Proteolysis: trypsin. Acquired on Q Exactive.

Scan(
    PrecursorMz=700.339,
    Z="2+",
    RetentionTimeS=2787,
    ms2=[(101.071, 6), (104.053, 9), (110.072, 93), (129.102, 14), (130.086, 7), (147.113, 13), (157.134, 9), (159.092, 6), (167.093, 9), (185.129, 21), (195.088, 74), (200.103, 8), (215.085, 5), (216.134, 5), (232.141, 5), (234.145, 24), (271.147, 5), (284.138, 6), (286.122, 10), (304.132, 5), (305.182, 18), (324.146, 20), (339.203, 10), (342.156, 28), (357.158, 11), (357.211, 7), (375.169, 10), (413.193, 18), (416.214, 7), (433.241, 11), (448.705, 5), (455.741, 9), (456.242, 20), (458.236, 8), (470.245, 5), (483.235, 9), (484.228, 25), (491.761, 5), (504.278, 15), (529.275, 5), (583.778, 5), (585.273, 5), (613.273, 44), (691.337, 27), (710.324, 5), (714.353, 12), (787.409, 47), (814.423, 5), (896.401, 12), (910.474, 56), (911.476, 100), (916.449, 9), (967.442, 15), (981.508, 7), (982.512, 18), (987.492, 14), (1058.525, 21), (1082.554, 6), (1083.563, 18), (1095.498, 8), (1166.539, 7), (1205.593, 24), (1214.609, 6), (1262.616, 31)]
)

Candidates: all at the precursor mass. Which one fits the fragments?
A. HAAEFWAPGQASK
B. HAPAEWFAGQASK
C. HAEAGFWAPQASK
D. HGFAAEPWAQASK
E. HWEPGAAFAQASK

Chosen: D (HGFAAEPWAQASK). Count of matched b and y ions: 10 for A, 10 for B, 12 for C, 23 for D and 15 for E.

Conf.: near certain
Fragment assignments:
imm(Q) 101.071
imm(H) 110.072
y1-H2O 129.102
y1-NH3 130.086
y1 147.113
imm(W) 159.092
a2 167.093
b2 195.088
internal AQ 200.103
y2-H2O 216.134
y2 234.145
internal PW 284.138
y3 305.182
b3-H2O 324.146
b3 342.156
b4 413.193
y4-NH3 416.214
y4 433.241
b8^2 448.705
internal PWAQ 483.235
b5 484.228
y5 504.278
b11^2 583.778
b6 613.273
parent-H2O^2 691.337
b7 710.324
y7 787.409
b8 896.401
y8 916.449
b9 967.442
y9 987.492
y10 1058.525
b10 1095.498
b11 1166.539
y11 1205.593
y12 1262.616